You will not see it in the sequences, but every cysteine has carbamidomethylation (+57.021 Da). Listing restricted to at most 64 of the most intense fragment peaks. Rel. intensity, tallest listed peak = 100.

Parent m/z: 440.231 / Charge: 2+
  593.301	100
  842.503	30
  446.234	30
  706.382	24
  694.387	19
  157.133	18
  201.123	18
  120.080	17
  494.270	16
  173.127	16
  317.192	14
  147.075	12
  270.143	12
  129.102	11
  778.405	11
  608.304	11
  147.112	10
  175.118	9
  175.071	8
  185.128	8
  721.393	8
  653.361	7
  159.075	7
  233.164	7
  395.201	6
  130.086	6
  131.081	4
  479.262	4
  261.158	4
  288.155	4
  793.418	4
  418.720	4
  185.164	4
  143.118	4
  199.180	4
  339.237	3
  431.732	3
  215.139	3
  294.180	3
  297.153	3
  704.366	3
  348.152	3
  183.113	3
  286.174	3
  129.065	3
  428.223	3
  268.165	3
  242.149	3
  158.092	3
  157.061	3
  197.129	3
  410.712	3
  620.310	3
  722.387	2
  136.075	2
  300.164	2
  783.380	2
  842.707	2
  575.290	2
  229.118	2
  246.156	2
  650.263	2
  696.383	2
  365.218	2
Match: TGLENAFK
Estimated probability: 0.99
Other possibilities: -
Formula: C39H62N10O13 | Theoretical neutral mass: 878.4498 Da | Share of listed intensity explained: 18% | Bonds covered: 7 of 7 | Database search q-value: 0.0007 | Precursor neutral mass: 878.447 Da
Peak assignments: {"F immonium": 120.080, "y1-H2O": 129.102, "y1-NH3": 130.086, "a2": 131.081, "y1": 147.112, "b2": 159.075, "y2": 294.180, "y3": 365.218, "y4": 479.262, "y5": 608.304, "y6-NH3": 704.366, "y6": 721.393, "y7": 778.405}

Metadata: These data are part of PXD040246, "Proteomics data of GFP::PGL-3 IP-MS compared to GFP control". The sample under study is from Caenorhabditis elegans. Conditions of this sample: material: embryos; treatment: heat stress (26 °C); extract: GFP-Trap immunoprecipitation. Protein cleavage by trypsin. Acquisition: HCD on Orbitrap Exploris 480.